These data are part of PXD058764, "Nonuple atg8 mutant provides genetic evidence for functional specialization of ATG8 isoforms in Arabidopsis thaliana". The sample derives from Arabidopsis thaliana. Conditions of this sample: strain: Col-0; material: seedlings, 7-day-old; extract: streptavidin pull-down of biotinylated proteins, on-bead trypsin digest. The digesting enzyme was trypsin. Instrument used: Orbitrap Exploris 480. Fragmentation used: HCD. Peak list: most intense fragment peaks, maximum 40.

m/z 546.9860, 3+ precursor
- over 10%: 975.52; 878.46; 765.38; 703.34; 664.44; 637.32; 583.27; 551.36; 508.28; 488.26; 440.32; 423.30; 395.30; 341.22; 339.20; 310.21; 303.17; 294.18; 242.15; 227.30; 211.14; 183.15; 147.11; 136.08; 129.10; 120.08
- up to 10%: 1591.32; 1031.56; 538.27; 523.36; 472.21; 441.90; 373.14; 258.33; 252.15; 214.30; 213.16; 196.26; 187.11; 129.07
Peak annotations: [(147.11, "y1+ +K"), (294.18, "y2+ +F"), (508.28, "y4+ +DV"), (637.32, "y5+ +E"), (765.38, "y7+ +GA"), (878.46, "y8+ +I"), (975.52, "y9+ +P"), (488.26, "y9++"), (211.14, "b2+ +PL"), (310.21, "b3+ +V"), (423.30, "b4+ +L"), (551.36, "b5+ +Q"), (664.44, "b6+ +I"), (129.10, "y1-H2O+"), (183.15, "a2+"), (395.30, "a4+"), (523.36, "a5+"), (129.07, "internal GA"), (213.16, "internal LV"), (242.15, "internal LQ"), (339.20, "internal QIP"), (341.22, "internal VLQ"), (373.14, "internal GAED"), (583.27, "internal PIGAED"), (120.08, "immonium F")]
Peptide: PLVLQIPIGAEDVFK
Est. probability: 99%
Lower-ranked matches: n/a
Molecular formula: C78H127N17O21 | Monoisotopic mass: 1637.9392 Da | Precursor error: -1.9 ppm | Intensity explained: 77% | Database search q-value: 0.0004 | Precursor neutral mass: 1637.936 Da | Order taken from the database: P1-L2, G9-A10, D12-V13